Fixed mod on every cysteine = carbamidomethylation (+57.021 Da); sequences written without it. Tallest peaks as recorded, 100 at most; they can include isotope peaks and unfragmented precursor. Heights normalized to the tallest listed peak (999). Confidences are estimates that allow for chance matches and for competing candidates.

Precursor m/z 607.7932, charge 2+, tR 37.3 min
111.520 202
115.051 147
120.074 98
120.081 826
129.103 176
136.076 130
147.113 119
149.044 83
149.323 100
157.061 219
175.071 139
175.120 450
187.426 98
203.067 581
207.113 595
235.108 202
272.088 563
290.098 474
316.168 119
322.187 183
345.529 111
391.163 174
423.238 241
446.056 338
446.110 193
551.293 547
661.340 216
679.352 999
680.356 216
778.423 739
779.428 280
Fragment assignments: 175.120 y1; 322.187 y2; 423.238 y3; 551.293 y4; 679.352 y5; 778.423 y6; 203.067 b2; 290.098 b3; 661.340 y5-H2O; 272.088 b3-H2O; 175.071 a2; 207.113 int. SF-CO; 235.108 int. SF; 120.081 immonium F; 680.356 y5 M+1; 779.428 y6 M+1
Candidates:
1) SDSFVQQTFR (0.99)
Modified residues: none
Monoisotopic mass: 1213.5728 Da
Explained intensity: 76%
Cleavages seen: 8 of 9
Species: Homo sapiens
Neutral mass: 1213.572 Da
Order not shown by the fragments: S1-D2

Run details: Sample origin: Homo sapiens. Tandem mass spectra were obtained by HCD.